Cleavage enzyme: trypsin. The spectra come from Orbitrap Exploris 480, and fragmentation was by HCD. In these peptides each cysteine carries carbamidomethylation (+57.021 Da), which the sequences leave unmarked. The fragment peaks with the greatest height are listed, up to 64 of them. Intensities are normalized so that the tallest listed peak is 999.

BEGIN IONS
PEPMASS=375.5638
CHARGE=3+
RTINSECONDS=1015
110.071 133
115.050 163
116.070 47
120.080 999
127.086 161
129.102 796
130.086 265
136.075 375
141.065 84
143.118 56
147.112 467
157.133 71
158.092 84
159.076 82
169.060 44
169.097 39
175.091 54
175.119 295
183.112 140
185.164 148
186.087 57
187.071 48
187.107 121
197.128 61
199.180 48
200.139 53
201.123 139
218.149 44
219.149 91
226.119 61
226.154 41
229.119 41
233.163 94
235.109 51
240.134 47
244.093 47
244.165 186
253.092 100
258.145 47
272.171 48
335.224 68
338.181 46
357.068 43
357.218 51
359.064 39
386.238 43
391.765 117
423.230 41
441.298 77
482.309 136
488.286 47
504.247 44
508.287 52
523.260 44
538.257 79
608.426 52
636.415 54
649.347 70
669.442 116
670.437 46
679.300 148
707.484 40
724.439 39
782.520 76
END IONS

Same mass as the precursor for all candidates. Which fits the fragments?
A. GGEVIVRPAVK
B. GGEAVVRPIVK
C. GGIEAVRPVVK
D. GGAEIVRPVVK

A fits best. The matched b and y ions number 8 for A, 4 for B, 2 for C and 3 for D.

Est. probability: 98%
Fragment matches:
y1-18 129.102
y1 147.112
y1-17 130.086
b2 115.050
y7(2+) 391.765
y6 669.442
y8(2+) 441.298
y7 782.520
y6(2+) 335.224
b3 244.093